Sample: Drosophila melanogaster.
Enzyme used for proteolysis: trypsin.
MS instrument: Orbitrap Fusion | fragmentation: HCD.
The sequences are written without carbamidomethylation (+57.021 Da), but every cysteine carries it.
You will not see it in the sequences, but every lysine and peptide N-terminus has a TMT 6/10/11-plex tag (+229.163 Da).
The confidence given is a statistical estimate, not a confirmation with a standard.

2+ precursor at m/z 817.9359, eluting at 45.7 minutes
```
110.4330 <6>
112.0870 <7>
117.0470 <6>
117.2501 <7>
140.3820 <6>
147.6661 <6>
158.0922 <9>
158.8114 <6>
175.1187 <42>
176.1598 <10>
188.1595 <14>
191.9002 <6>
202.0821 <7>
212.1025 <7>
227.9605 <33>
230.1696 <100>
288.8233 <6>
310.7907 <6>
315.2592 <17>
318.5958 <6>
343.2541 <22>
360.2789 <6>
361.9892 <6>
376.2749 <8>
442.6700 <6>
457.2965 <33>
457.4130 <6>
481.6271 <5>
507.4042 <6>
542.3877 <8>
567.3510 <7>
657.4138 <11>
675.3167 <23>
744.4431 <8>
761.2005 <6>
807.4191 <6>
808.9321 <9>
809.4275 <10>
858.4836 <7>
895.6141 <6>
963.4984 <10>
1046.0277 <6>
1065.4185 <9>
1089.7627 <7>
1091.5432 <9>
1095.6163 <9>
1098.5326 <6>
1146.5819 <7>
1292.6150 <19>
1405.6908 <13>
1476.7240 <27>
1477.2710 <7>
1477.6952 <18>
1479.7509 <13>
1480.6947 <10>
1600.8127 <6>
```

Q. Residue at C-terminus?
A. Arginine, symbol R.

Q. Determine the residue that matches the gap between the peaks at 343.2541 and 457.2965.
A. With a residue mass of 114.0429, asparagine (N) matches the gap of 114.0424.

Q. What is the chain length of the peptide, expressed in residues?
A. 13 residues long.

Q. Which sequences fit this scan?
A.
1. INSLSNSNSNSIR - almost certain

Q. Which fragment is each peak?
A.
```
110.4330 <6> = ?
112.0870 <7> = immonium R-NH3
117.0470 <6> = ?
117.2501 <7> = ?
140.3820 <6> = ?
147.6661 <6> = ?
158.0922 <9> = y1-NH3
158.8114 <6> = ?
175.1187 <42> = y1
176.1598 <10> = ?
188.1595 <14> = ?
191.9002 <6> = ?
202.0821 <7> = ?
212.1025 <7> = ?
227.9605 <33> = ?
230.1696 <100> = cleaved tag
288.8233 <6> = ?
310.7907 <6> = ?
315.2592 <17> = a1
318.5958 <6> = ?
343.2541 <22> = b1
360.2789 <6> = ?
361.9892 <6> = ?
376.2749 <8> = ?
442.6700 <6> = ?
457.2965 <33> = b2
457.4130 <6> = ?
481.6271 <5> = ?
507.4042 <6> = ?
542.3877 <8> = ?
567.3510 <7> = ?
657.4138 <11> = b4
675.3167 <23> = ?
744.4431 <8> = b5
761.2005 <6> = ?
807.4191 <6> = ?
808.9321 <9> = parent-H2O^2+
809.4275 <10> = parent-NH3^2+
858.4836 <7> = b6
895.6141 <6> = ?
963.4984 <10> = ?
1046.0277 <6> = ?
1065.4185 <9> = ?
1089.7627 <7> = ?
1091.5432 <9> = y10
1095.6163 <9> = ?
1098.5326 <6> = ?
1146.5819 <7> = b9
1292.6150 <19> = y12
1405.6908 <13> = ?
1476.7240 <27> = ?
1477.2710 <7> = ?
1477.6952 <18> = ?
1479.7509 <13> = ?
1480.6947 <10> = ?
1600.8127 <6> = ?
```

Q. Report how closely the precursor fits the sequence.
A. theoretical_mz=817.9366; error=-0.9 ppm.

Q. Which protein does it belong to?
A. FI19420p1 (Dmel\CG1737, Q9VZ00), residues 424 to 436 (shared; other genes: 2).

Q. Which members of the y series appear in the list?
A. y1, y10 and y12.